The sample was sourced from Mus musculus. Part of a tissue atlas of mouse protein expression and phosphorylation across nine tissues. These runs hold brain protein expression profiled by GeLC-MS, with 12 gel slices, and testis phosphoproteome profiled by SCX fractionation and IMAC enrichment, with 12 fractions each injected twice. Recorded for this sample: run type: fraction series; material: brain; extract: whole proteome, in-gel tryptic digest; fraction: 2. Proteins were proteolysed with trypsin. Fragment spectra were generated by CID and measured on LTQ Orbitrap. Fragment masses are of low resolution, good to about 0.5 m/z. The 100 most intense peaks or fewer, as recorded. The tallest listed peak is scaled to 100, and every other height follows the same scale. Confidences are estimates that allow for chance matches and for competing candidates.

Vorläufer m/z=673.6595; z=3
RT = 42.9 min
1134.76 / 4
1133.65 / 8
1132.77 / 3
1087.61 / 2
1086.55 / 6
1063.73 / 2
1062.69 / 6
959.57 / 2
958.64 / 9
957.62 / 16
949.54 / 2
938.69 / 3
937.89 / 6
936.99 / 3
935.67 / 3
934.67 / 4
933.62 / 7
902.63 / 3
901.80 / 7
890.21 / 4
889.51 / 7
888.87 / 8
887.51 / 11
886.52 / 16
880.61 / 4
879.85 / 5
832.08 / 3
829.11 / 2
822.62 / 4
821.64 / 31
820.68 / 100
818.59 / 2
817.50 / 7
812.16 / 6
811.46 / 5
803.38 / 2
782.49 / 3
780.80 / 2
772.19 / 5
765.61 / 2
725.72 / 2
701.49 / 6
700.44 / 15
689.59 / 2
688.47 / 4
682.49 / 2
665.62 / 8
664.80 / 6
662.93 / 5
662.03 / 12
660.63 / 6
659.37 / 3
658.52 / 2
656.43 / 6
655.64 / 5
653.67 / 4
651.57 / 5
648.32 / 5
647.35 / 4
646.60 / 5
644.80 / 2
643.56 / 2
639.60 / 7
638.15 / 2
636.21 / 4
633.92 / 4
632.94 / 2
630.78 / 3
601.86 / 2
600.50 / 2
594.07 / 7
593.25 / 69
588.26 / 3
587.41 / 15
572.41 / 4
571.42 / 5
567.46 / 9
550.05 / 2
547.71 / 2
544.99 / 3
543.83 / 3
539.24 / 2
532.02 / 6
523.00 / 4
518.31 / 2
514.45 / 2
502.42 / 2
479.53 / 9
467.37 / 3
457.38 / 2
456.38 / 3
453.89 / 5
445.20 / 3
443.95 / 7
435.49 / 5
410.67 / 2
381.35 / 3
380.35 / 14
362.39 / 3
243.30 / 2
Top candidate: IEHPTAGNIEAWEDTHAK
Match confidence: 99%
PTMs: none
Share of listed intensity explained: 56%
Backbone bonds with an ion: 9 of 17
Source protein: Neurofibromin (Nf1, Q04690)
Residues: 768-785
Protein's organism: Mus musculus
Observed mass: 2017.957 Da
Order not fixed by the main ion series: I1-E2, P4-N8, T15-K18
Peaks accounted for: b2 at 243.30, b3 at 380.35, b3 M+1 at 381.35, y4 at 456.38, b9++ at 467.37, y8++ at 479.53, y9++ at 543.83, b11++ at 567.46, y5 at 571.42, y16-H2O+++ or y16-NH3+++ at 587.41, y16+++ at 593.25, y10++ at 600.50, b7-H2O at 688.47, b7-H2O M+1 at 689.59, y6 at 700.44, y6 M+1 at 701.49, b14++ at 782.49, y15++ at 820.68, y7 at 886.52, y7 M+1 at 887.51, y16++ at 888.87, b9 at 933.62, b9 M+1 at 934.67, y8 at 957.62, y8 M+1 at 958.64, b10 at 1062.69, b10 M+1 at 1063.73, y9 at 1086.55, y9 M+1 at 1087.61, b11 at 1133.65, b11 M+1 at 1134.76